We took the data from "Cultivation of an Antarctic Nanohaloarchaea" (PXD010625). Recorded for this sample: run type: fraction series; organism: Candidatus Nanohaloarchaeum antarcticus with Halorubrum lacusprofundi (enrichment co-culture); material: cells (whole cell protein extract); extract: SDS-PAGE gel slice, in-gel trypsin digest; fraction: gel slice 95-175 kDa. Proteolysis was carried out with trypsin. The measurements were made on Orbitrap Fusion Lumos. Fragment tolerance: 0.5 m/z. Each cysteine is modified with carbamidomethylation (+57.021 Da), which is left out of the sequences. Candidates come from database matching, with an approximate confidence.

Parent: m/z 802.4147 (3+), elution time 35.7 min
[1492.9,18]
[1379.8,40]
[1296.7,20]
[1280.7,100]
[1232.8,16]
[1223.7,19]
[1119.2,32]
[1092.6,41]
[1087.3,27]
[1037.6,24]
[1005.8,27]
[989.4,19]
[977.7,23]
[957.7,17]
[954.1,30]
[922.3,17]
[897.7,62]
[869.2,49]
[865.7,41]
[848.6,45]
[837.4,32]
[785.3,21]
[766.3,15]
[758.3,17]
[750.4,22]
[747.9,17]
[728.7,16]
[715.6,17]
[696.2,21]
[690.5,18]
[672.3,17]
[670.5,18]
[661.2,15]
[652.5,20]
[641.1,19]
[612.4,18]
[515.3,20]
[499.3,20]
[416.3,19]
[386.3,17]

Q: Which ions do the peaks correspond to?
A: 416.3 = y3 +LQR; 515.3 = y4 +V; 652.5 = y5 +H; 848.6 = y7 +PV; 977.7 = y8 +E; 1092.6 = y9 +D; 1223.7 = y10 +M; 1280.7 = y11 +G; 641.1 = y11^2+; 1379.8 = y12 +V; 690.5 = y12^2+; 1492.9 = y13 +L; 869.2 = y15^2+ +PM[Oxidation]; 897.7 = y16^2+ +G; 954.1 = y17^2+ +I; 989.4 = y18^2+ +A; 499.3 = b6; 612.4 = b7 or y10^2+

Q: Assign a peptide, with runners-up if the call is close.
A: LGGAEAIGPM[Oxidation]LVGMDEPVHVLQR 99%

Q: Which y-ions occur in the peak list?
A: y3, y4, y5, y7, y8, y9, y10, y11, y12, y13, y15, y16, y17 and y18.

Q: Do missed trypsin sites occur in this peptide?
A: It has none.

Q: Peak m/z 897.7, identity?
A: The ion observed at m/z 897.7 is y16^2+. It represents the last 16 residues (GPMLVGMDEPVHVLQR), charge 2+.

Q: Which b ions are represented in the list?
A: b6.